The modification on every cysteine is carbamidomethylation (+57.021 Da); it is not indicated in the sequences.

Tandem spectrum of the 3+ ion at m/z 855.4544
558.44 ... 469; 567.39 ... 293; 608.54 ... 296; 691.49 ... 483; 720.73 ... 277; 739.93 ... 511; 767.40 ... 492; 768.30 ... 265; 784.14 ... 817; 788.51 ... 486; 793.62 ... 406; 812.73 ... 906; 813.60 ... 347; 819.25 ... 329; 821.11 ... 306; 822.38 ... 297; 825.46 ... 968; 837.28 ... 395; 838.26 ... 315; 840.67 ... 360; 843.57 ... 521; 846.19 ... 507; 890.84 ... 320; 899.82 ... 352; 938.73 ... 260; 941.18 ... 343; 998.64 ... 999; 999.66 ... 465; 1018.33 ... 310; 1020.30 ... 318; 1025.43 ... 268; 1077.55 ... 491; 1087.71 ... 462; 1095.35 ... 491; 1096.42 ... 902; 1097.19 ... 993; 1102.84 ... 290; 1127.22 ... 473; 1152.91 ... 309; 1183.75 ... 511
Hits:
- ENRDHN(+0.98)GIITVMGKPLSLVLDNK [0.50]
- none of these [0.50]
Precursor neutral mass: 2563.341 Da
Ion assignments:
y_7	788.51
y_9	998.64
y_11	1183.75
y_17^2	899.82
y_19^2	1025.43
y_22^3	812.73
b_6	767.40
b_12^2	691.49
b_14^2	784.14
b_20^2	1095.35
b_21^2	1152.91
b_10-H2O^2	567.39
b_6+i	768.30
y_9+i	999.66

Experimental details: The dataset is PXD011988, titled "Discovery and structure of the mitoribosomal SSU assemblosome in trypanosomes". Sample from Trypanosoma brucei brucei TREU927. Experimental condition: strain: TREU927; material: affinity-purified mitoribosomal small subunit assembly intermediate. The protease used was trypsin. Spectra from LTQ Orbitrap Elite. Fragments were measured at unit resolution, so match them within 0.5 m/z.